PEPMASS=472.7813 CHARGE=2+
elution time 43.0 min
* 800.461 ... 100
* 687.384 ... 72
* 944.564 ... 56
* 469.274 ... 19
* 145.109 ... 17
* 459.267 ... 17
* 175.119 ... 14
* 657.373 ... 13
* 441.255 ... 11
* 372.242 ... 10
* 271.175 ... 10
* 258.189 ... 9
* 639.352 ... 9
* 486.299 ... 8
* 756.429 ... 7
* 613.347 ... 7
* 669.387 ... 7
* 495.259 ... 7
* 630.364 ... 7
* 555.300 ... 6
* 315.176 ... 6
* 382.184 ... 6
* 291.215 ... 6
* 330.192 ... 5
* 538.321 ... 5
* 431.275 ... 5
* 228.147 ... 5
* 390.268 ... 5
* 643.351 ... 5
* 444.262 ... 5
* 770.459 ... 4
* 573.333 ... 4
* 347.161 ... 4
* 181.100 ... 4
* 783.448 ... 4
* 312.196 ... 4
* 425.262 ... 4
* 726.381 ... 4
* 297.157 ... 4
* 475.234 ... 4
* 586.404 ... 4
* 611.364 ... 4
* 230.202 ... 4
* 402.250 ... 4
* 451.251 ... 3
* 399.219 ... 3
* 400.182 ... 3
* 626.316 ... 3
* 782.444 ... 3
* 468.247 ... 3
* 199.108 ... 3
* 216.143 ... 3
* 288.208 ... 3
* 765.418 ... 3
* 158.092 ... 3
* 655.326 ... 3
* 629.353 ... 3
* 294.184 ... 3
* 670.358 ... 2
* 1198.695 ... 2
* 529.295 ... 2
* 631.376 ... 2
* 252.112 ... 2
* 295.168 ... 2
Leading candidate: (+144.10)-IGGSPTLR (prob. 65%); alternatively (+144.10)-LGGSPTLR (prob. 30%)
Mass alone cannot separate the I and L versions.
Measured neutral mass: 943.548 Da
Matched peaks for the first candidate:
y7 687.384
y4-17 469.274
cleaved tag 145.109
b4 459.267
y1 175.119
b6 657.373
b4-18 441.255
b3 372.242
y2-17 271.175
b1 258.189
b6-18 639.352
y4 486.299
y6 630.364
b5-18 538.321
a4 431.275
b7 770.459
y5 573.333
internal PTL 312.196
a1 230.202
y2 288.208
y1-17 158.092
internal PTL-18 294.184
y7-17 670.358

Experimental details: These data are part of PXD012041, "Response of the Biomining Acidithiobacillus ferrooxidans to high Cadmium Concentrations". The material is from Acidithiobacillus ferrooxidans ATCC 53993. Sample conditions: strain: ATCC 53993; material: cells; itraq mix: control (114), adapted to 100 mM CdSO4 (115), 60 min shock in 75 mM CdSO4 (116). Digested with trypsin. Instrument = TripleTOF 5600.